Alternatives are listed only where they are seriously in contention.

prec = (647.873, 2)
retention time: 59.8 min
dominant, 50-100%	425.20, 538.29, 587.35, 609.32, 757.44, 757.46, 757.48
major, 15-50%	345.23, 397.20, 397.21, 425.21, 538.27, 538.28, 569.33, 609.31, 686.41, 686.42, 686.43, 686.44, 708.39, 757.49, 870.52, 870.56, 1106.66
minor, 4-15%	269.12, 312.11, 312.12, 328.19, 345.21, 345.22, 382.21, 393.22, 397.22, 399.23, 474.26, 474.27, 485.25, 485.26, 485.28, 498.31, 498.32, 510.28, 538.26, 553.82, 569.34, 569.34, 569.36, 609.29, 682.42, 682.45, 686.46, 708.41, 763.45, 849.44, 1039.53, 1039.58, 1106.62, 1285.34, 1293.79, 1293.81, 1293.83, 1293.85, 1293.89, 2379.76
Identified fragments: y3 = 345.22 | y4 = 474.27 | y5 = 587.35 | y6 = 686.42 | y7 = 757.46 | y8 = 870.52 | b3 = 312.12 | b4 = 425.20 | b5 = 538.28 | b6 = 609.32 | b7 = 708.39 | b10 = 1106.62 | b10(2+) = 553.82 | y3-NH3 = 328.19 | y5-H2O = 569.34 | a4 = 397.21 | a5 = 510.28 | IER internal = 399.23 | VIER internal = 498.31
Possible identities: {"[Gln->pyro-Glu]-QAELLAVIERLG": "secure, 99%"}
Mods: cyclisation to pyroglutamate on the N-terminus
Elemental formula: C58H99N15O18
Calculated mass: 1293.7293 Da
Intensity explained: 42%
From protein: GTPase IMAP family member 5 (GIMAP5, Q96F15)
Position in protein: 200-211
Taxon: Homo sapiens
Neutral mass: 1293.731 Da
Order not shown by the fragments: Q1-E3, L11-G12

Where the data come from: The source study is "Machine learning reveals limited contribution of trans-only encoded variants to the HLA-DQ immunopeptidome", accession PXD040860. This sample is of Homo sapiens origin. Sample details: run type: fraction series; strain: IHW09013; material: HLA-homozygous B lymphoblastoid cells; medium: RPMI with 15% fetal bovine serum and sodium pyruvate; extract: HLA-DQ-bound peptides (SPVL3 antibody affinity eluate); fraction: RP-HPLC fraction 27. The peptides went into the measurement without being digested by a protease. The peptides were measured on TripleTOF 5600.